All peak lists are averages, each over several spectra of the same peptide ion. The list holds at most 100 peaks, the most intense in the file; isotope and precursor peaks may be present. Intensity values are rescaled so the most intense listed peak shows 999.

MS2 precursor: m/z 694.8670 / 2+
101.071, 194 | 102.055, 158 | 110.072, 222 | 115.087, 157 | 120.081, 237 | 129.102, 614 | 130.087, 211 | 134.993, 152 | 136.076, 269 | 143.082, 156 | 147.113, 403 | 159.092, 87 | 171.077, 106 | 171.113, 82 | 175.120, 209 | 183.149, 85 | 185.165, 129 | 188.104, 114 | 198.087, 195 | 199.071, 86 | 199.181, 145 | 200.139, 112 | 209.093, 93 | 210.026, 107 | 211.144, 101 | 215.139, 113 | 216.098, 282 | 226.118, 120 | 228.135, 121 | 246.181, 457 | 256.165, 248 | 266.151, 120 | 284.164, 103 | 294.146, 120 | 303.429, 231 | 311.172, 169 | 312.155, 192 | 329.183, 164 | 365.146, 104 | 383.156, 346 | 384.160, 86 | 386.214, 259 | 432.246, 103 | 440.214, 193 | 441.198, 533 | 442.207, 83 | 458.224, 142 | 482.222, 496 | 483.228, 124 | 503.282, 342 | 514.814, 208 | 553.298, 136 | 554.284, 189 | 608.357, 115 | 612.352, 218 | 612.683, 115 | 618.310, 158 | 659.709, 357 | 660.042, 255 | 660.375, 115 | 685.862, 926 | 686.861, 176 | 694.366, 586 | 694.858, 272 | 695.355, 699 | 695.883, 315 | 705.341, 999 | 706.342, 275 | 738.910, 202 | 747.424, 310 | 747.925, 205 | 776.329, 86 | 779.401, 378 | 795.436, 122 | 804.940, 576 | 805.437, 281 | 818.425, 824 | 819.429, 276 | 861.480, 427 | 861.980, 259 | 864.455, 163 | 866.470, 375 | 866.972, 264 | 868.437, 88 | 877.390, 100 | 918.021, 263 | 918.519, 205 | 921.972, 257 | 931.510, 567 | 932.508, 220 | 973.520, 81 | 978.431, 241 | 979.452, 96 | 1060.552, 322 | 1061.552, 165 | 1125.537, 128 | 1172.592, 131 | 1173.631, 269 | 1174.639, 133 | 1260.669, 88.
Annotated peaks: [(147.113, "y1"), (246.181, "y2"), (432.246, "y4"), (503.282, "y5"), (618.310, "y6"), (705.341, "y7"), (818.425, "y8"), (931.510, "y9"), (1060.552, "y10"), (1173.631, "y11"), (1260.669, "y12"), (216.098, "b2"), (329.183, "b3"), (458.224, "b4"), (129.102, "y1-H2O"), (130.087, "y1-NH3"), (198.087, "b2-H2O"), (199.071, "b2-NH3"), (311.172, "b3-H2O"), (312.155, "b3-NH3"), (440.214, "b4-H2O"), (441.198, "b4-NH3"), (553.298, "b5-H2O"), (554.284, "b5-NH3"), (868.437, "b8-H2O"), (1125.537, "b11-H2O"), (101.071, "a1"), (188.104, "a2"), (685.862, "parent-H2O^2"), (694.858, "parent^2"), (102.055, "imm(E)"), (442.207, "b4-NH3 M+1"), (706.342, "y7 M+1"), (819.429, "y8 M+1"), (932.508, "y9 M+1"), (1061.552, "y10 M+1"), (1174.639, "y11 M+1")]
Putative peptide: QSLELISDAGEVK
P(correct): 0.99
Calculated mass: 1387.7195 Da
Backbone bonds with an ion: 11 of 12
Order taken from the database: G10-E11

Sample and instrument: Sample from Escherichia coli. The experiment used HCD for fragmentation.